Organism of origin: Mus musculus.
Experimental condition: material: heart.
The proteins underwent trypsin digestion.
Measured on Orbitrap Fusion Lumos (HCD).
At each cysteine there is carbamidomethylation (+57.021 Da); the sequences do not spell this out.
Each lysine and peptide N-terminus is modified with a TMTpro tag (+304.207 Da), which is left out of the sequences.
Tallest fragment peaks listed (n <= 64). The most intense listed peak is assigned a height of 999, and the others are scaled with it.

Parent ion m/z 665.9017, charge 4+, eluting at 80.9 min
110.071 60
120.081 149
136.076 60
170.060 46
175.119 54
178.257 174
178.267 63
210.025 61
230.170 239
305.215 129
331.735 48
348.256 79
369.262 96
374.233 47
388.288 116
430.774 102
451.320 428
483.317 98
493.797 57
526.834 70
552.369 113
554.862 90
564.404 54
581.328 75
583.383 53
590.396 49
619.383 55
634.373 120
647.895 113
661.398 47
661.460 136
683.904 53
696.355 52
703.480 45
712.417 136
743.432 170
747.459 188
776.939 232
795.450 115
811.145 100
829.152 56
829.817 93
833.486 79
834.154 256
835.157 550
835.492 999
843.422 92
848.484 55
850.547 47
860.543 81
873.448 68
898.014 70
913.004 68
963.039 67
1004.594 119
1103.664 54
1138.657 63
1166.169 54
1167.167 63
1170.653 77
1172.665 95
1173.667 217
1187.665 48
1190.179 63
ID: KVESLEEEIQFLRK
Assignment confidence: 99%
Alternative assignments: none close
Modified residues: only the fixed ones | Elemental formula: C102[13C]21H205N23[15N]6O34 | Calculated monoisotopic mass: 2659.5730 Da | Share of listed intensity explained: 27% | Backbone bonds with an ion: 9 of 13 | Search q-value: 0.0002 | Protein match: Glial fibrillary acidic protein (Gfap, P03995) | Measured neutral mass: 2659.578 Da
Fragment matches:
120.08 Imm-F
305.22 cleaved tag
369.26 b1^2
451.32 y1
483.32 b3^2
526.83 b4^2
554.86 y6^2
590.40 y2-17
619.38 y7^2
647.90 b6^2
661.40 precursor-18^4
683.90 y8^2
703.48 y3-17
712.42 b7^2
776.94 b8^2
833.49 b9^2
848.48 y11^2
850.55 y4-17
913.00 y12^2
Probably co-isolated: TVELLSGVVDQTK (3+), giving y2 552.37, b3 634.37, b4 747.46, y4 795.45, b5 860.54, b7 1004.59, b8 1103.66